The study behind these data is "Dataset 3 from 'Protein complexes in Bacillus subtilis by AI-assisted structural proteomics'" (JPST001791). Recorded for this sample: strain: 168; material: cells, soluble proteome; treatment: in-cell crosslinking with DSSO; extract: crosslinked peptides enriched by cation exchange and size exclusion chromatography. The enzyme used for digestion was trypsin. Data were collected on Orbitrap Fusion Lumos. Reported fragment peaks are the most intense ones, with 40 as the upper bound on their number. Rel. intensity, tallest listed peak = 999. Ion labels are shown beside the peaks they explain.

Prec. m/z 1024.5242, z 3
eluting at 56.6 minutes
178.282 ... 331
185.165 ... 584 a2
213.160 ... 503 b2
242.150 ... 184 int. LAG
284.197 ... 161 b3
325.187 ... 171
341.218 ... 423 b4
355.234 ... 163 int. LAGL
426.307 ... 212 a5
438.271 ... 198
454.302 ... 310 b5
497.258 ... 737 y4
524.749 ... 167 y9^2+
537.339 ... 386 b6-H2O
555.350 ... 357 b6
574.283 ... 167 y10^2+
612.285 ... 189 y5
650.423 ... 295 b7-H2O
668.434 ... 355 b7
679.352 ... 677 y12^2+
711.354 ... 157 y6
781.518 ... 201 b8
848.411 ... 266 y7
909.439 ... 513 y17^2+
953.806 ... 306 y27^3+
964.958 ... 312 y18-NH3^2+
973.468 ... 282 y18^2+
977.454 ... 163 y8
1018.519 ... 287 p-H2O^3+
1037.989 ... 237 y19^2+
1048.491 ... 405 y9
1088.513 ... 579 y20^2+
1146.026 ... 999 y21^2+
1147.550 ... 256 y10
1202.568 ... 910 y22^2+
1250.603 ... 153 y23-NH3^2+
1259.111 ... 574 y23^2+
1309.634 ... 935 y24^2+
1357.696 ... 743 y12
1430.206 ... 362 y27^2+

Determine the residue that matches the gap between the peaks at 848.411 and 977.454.
The match is glutamate (E): gap 129.043, residue mass 129.043.

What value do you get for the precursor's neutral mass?
Using (m/z − 1.00728) × 3, the mass is 3070.551 Da.

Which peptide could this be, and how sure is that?
VLAGLTLLDTEQGNTGMPIVAEHVDGHQR
Confidence in the match: near certain, 99%